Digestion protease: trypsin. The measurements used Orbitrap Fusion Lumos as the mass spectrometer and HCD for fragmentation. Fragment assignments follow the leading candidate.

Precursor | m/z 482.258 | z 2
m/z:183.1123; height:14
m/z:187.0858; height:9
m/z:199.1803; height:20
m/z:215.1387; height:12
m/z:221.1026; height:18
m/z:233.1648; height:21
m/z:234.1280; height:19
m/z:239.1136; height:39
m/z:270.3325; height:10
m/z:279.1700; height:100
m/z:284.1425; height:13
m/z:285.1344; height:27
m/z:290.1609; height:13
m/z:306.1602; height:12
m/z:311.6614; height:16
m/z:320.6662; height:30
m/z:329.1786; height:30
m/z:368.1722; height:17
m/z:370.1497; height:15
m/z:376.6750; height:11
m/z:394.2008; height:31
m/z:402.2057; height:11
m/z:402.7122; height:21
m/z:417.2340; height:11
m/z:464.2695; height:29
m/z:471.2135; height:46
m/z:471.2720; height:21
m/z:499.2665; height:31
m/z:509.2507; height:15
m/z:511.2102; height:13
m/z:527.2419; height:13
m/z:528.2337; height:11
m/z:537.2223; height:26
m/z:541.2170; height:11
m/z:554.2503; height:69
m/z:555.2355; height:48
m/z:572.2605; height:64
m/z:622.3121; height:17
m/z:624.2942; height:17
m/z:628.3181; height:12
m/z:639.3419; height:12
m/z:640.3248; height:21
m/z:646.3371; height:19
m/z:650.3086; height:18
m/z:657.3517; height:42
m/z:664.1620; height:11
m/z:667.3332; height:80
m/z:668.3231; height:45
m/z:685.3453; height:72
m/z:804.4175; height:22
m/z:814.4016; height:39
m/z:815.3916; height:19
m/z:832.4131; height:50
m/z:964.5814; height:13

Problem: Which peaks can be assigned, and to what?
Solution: 279.1700 is y2, 471.2135 is b3, 572.2605 is b4, 685.3453 is b5, 832.4131 is b6, 554.2503 is b4-H2O, 667.3332 is b5-H2O, 814.4016 is b6-H2O, 306.1602 is a2, 657.3517 is a5, 804.4175 is a6, 499.2665 is int(FHTL)

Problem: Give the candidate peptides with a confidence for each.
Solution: WFHTLFI
How sure: firm, 98%
Alternatives: none

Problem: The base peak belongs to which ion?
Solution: m/z 279.1700 corresponds to y2, i.e. the last 2 residues (FI), charge 1+.

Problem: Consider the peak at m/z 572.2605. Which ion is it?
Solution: m/z 572.2605 represents b4, namely the first 4 residues (WFHT), charge 1+.

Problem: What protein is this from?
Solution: Amino acid permease/ SLC12A domain-containing protein (CTHT_0001790, G0RZ58, Chaetomium thermophilum), residues 570 to 576.